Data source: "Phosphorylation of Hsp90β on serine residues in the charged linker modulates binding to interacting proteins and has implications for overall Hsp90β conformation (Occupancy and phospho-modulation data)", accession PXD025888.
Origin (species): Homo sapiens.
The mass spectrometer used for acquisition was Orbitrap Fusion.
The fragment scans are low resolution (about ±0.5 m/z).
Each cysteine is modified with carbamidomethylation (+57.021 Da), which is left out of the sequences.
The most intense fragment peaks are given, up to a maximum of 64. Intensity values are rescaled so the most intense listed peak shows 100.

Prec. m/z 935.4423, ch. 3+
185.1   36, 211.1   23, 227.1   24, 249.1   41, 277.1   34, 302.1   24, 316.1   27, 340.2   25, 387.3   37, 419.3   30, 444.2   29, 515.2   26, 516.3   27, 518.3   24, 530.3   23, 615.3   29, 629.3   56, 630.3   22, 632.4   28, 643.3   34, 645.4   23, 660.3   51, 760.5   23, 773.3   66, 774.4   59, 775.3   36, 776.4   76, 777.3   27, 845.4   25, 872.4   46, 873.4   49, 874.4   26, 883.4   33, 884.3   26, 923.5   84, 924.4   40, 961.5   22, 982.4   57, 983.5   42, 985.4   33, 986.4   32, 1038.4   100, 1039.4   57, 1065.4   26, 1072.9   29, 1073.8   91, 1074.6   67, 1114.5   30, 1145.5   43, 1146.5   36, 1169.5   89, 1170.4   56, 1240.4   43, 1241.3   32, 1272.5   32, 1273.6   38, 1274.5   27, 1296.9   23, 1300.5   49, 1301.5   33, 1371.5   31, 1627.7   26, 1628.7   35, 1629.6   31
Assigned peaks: 185.1 y1 +R(+10.01), 316.1 y2 +M, 444.2 y3 +Q, 515.2 y4 +A, 629.3 y5 +N, 776.4 y6 +F, 923.5 y7 +F, 1038.4 y8 +D, 1169.5 y9 +M, 1300.5 y10 +M, 1371.5 y11 +A, 1072.9 y18 2+, 277.1 b2 +LY, 660.3 b6, 961.5 b9 +PFG, 1145.5 b20 2+, 530.3 b5-NH3, 643.3 b6-NH3, 249.1 a2, 632.4 a6, 630.3 y5 13C, 777.3 y6 13C, 924.4 y7 13C, 1039.4 y8 13C, 1170.4 y9 13C, 1301.5 y10 13C
Sequence: LYVGNIPFGITEEAMMDFFNAQMR(+10.01)
Chance of being right: 0.99
PTMs: a heavy SILAC label on R24
Molecular formula: C120[13C]6H188N26[15N]4O36S3
Explained intensity: 46%
Protein match: Splicing factor U2AF 65 kDa subunit (U2AF2, P26368)
Protein positions: 151-174
Organism: Homo sapiens
Neutral mass: 2803.305 Da